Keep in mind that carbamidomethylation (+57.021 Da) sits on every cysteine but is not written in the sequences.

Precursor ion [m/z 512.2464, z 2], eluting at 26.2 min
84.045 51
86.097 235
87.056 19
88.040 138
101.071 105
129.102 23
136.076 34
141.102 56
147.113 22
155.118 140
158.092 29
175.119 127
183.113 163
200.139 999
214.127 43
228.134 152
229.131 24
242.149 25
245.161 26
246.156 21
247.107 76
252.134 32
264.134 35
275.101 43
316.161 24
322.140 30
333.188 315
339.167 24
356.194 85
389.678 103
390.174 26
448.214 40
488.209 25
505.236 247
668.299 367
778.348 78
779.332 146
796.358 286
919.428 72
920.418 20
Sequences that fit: {"NIQYGDSAR": 0.99}
Formula: C42H66N14O16
Monoisotopic mass: 1022.4781 Da
Mass error: +0.1 ppm
Explained intensity: 81%
Backbone bonds with an ion: 7 of 8
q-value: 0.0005
Neutral mass: 1022.478 Da
Stretches of unproven order: N1-I2
Explained peaks: 175.12 [y1]; 246.16 [y2]; 333.19 [y3]; 448.21 [y4]; 505.24 [y5]; 668.30 [y6]; 796.36 [y7]; 228.13 [b2]; 356.19 [b3]; 158.09 [y1-NH3]; 229.13 [y2-NH3]; 316.16 [y3-NH3]; 488.21 [y5-NH3]; 779.33 [y7-NH3]; 389.68 [y7-H2O^2]; 390.17 [y7-NH3^2]; 339.17 [b3-NH3]; 87.06 [a1]; 200.14 [a2]; 242.15 [IQ internal]; 84.05 [Imm-Q-NH3]; 86.10 [Imm-L/I]; 88.04 [Imm-D]; 101.07 [Imm-Q]; 136.08 [Imm-Y]

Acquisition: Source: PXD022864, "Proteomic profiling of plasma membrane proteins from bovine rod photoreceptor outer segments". Species listed for the study: Bos taurus and Mus musculus. The sample: material: retina serial section; section number: 4. Cleaved with trypsin. Run on Q Exactive HF, fragmented with HCD.